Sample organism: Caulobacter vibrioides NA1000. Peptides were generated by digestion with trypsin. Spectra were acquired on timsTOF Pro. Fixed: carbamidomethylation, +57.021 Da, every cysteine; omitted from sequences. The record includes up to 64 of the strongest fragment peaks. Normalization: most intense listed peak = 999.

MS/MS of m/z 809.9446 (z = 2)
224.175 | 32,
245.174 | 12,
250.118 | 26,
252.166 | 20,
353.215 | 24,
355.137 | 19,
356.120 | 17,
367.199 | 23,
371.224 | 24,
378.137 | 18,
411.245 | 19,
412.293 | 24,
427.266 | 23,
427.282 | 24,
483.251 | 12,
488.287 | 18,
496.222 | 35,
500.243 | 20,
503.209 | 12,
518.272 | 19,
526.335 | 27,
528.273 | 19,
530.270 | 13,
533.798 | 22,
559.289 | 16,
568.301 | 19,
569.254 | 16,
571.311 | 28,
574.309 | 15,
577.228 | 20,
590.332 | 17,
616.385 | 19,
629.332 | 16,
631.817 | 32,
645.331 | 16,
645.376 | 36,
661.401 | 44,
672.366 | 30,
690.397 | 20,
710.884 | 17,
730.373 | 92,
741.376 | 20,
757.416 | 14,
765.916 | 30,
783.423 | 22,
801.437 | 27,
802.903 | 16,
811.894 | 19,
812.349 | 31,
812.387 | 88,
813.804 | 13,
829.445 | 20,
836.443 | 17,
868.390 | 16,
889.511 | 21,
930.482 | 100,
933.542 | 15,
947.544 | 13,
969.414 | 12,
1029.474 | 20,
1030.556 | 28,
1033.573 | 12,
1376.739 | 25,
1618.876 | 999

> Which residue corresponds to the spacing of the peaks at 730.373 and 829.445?
The spacing of 99.072 matches valine (V), whose residue mass is 99.068.

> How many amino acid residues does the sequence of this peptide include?
15 residues.

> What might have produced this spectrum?
#1 AKLNYVTVGSNDLPK (0.99)

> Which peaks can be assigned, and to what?
prec: 1618.876
y9: 930.482
y7: 730.373
b12++: 631.817
b6-NH3: 672.366
y14-NH3++: 765.916
prec-NH3++: 801.437
b4: 427.266
b8: 889.511
y8: 829.445
y5-H2O: 568.301
b5: 590.332
y12-NH3++: 645.331
b11++: 574.309
b10: 1033.573

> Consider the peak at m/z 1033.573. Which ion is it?
Ion: b10. m/z: 1033.573. Corresponds to the first 10 residues (AKLNYVTVGS), charge 1+.

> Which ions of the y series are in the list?
y7, y8 and y9.